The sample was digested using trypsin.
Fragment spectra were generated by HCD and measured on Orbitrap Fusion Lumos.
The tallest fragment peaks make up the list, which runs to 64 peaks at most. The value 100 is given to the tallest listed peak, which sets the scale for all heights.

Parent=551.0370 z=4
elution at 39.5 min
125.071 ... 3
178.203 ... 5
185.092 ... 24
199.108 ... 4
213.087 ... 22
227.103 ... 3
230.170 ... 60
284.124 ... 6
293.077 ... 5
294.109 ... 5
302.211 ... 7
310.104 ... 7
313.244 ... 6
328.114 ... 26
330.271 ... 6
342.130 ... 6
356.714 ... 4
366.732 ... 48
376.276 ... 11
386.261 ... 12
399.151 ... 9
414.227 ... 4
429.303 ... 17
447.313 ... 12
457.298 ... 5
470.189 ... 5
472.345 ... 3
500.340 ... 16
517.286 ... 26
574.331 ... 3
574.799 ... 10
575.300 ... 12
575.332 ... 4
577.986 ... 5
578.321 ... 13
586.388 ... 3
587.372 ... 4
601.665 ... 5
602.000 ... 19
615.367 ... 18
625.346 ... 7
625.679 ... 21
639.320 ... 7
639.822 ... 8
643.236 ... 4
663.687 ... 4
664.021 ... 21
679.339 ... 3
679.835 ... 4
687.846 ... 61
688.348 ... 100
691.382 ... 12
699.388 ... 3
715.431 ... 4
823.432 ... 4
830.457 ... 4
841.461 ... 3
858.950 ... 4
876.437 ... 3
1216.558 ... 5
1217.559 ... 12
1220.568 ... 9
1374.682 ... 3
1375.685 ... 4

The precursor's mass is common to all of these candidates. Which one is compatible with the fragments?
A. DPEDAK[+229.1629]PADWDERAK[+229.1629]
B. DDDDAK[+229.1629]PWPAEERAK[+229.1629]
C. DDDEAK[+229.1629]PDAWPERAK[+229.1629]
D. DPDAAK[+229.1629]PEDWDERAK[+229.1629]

D
Matched ions (b and y): 9 for A, 4 for B, 4 for C and 18 for D.

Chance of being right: 99%
Annotated peaks: y1 = 376.276; y2 = 447.313; y3^2 = 302.211; y4^2 = 366.732; y6^2 = 517.286; y7^2 = 574.799; y8^2 = 639.320; y9 = 1374.682; y9^2 = 687.846; y10^3 = 577.986; y11^3 = 601.665; y12^3 = 625.346; y13^3 = 663.687; b2 = 213.087; b3 = 328.114; b4 = 399.151; b5 = 470.189; b6^2 = 414.227; y2-H2O = 429.303; y3-NH3 = 586.388; y4-NH3 = 715.431; y5-NH3 = 830.457; y9-NH3^2 = 679.339; b3-H2O = 310.104; a2 = 185.092; int(PE-CO) = 199.108; int(PE) = 227.103; int(PDA) = 284.124; int(PED) = 342.130; int(AAK[+229.1629]) = 500.340; int(DAAK[+229.1629]) = 615.367; int(PEDWD) = 643.236; int(K[+229.1629]PED) = 699.388; cleaved tag = 230.170; y7^2 isotope = 575.300; y8^2 isotope = 639.822; y9-NH3^2 isotope = 679.835; y9^2 isotope = 688.348; y9 isotope = 1375.685